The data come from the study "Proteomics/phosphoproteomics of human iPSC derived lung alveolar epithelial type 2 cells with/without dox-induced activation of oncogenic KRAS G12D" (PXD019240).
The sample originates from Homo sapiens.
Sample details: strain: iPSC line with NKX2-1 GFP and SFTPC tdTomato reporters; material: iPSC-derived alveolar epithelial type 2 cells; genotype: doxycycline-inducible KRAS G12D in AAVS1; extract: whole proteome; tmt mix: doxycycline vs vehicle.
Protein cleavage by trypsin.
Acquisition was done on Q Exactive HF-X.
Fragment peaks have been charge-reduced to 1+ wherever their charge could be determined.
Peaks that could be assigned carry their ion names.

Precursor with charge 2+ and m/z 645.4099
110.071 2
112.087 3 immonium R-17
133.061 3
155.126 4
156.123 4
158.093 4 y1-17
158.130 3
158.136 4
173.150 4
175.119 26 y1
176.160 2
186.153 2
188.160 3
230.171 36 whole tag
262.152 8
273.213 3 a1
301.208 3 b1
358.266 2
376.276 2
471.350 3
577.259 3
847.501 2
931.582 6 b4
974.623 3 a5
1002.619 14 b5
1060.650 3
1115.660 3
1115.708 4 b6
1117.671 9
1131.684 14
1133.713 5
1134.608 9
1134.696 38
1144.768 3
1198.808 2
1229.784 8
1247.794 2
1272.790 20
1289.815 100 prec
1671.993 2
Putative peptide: [TMT6plex]-AC[Carbamidomethyl]K[TMT6plex]LAIR
Reliability: highly likely
Explained intensity: 54%
Cleavages seen: 4 of 6
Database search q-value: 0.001
Source protein: Transitional endoplasmic reticulum ATPase (VCP, P55072)
Protein positions: 694-700
Organism: Homo sapiens